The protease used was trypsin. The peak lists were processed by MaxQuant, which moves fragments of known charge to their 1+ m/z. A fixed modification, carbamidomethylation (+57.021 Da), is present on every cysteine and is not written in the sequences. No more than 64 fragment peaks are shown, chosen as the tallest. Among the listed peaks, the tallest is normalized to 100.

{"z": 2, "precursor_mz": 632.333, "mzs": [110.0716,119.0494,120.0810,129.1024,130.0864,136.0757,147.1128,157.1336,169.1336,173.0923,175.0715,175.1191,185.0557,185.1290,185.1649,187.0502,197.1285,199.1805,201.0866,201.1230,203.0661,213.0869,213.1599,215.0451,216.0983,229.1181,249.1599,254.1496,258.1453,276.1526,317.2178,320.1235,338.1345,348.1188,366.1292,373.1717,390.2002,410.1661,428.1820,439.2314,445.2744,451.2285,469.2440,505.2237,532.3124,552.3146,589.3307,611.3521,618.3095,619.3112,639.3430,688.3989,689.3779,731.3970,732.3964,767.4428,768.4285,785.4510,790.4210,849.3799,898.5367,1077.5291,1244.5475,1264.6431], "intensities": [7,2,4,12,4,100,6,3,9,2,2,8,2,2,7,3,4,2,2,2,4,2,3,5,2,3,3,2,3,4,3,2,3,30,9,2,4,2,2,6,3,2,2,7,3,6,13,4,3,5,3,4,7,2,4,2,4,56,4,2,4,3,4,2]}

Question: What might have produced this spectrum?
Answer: {"DSYLPVGSQGLK": "99%"}

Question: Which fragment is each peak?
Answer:
- y1, 147.1128
- y3, 317.2178
- y4, 445.2744
- y5, 532.3124
- y6, 589.3307
- y7, 688.3989
- y8, 785.4510
- y9, 898.5367
- b2, 203.0661
- b3, 366.1292
- y1-18, 129.1024
- y1-17, 130.0864
- y8-18, 767.4428
- y8-17, 768.4285
- b2-18, 185.0557
- b3-18, 348.1188
- a2, 175.0715
- a3, 338.1345
- internal-PV-28, 169.1336
- internal-PV, 197.1285
- internal-SQ, 216.0983
- internal-PVG, 254.1496
- internal-PVGSQ, 469.2440
- immonium Y, 136.0757